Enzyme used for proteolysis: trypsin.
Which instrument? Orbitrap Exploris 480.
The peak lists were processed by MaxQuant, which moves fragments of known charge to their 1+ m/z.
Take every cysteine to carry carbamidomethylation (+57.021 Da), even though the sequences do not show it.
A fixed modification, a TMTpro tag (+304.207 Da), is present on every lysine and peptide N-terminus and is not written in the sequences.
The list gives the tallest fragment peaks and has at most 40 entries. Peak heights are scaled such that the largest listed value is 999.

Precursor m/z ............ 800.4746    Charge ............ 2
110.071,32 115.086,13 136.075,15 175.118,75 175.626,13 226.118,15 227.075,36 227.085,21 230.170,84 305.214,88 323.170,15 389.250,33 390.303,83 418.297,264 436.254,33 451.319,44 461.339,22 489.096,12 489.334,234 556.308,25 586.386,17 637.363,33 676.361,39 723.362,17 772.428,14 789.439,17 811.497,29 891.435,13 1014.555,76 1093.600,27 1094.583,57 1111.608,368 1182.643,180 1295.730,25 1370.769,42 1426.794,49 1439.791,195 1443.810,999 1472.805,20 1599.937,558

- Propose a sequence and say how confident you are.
  LAPPQISAETLR 99%

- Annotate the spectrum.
  175.12 → y1
226.12 → internal-PQ
305.21 → cleaved tag
323.17 → internal-PPQ
389.25 → y3
390.30 → a1
418.30 → b1
436.25 → internal-PPQI
461.34 → a2
489.33 → b2
556.31 → y10++
586.39 → b3
676.36 → y6
789.44 → y7
811.50 → b5
1014.56 → y9
1093.60 → y10-H2O
1094.58 → y10-NH3
1111.61 → y10
1182.64 → y11
1599.94 → precursor

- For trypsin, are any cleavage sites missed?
  No.